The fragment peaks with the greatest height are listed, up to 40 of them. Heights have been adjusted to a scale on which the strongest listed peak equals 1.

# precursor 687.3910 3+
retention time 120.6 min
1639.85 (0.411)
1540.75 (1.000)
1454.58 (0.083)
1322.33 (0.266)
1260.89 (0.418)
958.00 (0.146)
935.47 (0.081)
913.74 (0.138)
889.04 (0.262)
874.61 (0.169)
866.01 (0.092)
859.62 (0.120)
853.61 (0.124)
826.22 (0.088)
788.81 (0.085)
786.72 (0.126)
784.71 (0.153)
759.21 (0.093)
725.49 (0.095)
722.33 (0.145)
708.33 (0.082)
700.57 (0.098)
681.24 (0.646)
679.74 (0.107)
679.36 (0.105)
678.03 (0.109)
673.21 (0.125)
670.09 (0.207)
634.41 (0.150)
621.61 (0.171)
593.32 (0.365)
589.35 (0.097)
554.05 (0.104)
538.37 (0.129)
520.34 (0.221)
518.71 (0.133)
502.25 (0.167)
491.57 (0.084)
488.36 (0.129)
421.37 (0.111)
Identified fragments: 784.71 is y7; 670.09 is y12(2+); 1540.75 is y14; 1639.85 is y15; 889.04 is y16(2+); 593.32 is y16(3+); 421.37 is b4; 520.34 is b5; 722.33 is b7; 935.47 is b9; 958.00 is b18(2+); 502.25 is b5-H2O; 589.35 is b11(2+) or b6-H2O; 681.24 is parent-H2O(3+)
Best hit: GIIHVSDNVEIVGIRPTLK
Probability correct: 90%
Monoisotopic mass: 2059.1790 Da
Precursor mass error: -13.5 ppm
Bonds covered: 7 of 18
Protein match: Elongation factor Tu (tuf, A0A975BGK9)
Position in protein: 247-265
Taxon: Desulfonema magnum
Observed mass: 2059.151 Da
Residues whose order the peaks leave open: G1-I3, S6-D7, N8-V9, E10-V12, G13-L18

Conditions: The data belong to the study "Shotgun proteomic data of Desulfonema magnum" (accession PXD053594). The sample was obtained from Desulfonema magnum str. Montpellier. Proteins were proteolysed with trypsin. Tandem mass spectra were obtained on Bruker Daltonics amaZon series. MS2 resolution: low (0.5 m/z tolerance).